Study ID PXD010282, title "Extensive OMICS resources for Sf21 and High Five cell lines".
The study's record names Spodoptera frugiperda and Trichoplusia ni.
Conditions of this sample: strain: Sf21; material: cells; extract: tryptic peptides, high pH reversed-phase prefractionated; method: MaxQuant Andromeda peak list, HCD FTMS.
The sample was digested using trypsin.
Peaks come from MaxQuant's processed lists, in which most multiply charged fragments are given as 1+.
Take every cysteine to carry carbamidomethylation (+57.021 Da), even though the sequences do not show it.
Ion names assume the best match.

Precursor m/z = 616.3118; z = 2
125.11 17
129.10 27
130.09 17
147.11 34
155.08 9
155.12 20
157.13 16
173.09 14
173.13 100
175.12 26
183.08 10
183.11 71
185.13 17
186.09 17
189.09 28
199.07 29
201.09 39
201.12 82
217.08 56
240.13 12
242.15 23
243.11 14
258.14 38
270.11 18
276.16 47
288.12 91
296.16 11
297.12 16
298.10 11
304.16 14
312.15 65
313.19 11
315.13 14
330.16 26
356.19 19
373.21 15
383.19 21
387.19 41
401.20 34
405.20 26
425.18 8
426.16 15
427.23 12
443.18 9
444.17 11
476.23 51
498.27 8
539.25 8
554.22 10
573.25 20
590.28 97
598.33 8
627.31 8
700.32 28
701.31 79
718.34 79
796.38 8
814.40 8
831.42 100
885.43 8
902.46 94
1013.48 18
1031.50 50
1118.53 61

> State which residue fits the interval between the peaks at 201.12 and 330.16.
A difference of 129.04 is observed; it matches glutamate (E), residue mass 129.04.

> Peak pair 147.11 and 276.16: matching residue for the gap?
Measured gap 129.05 versus residue mass 129.04: a match to glutamate (E).

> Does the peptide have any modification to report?
No.

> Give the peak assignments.
173.13  a2
831.42  y7
590.28  y5
902.46  y8
288.12  int SEA
201.12  b2
718.34  y6
701.31  y6-17
183.11  b2-18
312.15  b3-18
1118.53  y10
217.08  int SE
476.23  y4
1031.50  y9
276.16  y2
387.19  y3-18
201.09  int EA
258.14  y2-18
401.20  b4
147.11  y1
199.07  int SE-18
189.09  int SE-28
700.32  y6-18
129.10  y1-18
330.16  b3
405.20  y3
242.15  int LQ
383.19  b4-18
573.25  y5-17
1013.48  y9-18
270.11  int SEA-18
130.09  y1-17
186.09  int NA
185.13  int AL
297.12  int NAE-18
157.13  int AL-28
373.21  a4
173.09  int EA-28
243.11  int QN
315.13  int NAE
427.23  int ALQN
444.17  int NAEE
313.19  int ALQ
183.08  int EA-18
443.18  int QNAE
814.40  y7-17
885.43  y8-17

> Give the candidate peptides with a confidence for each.
LSEALQNAEEK, 0.99

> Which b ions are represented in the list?
b2, b3 and b4.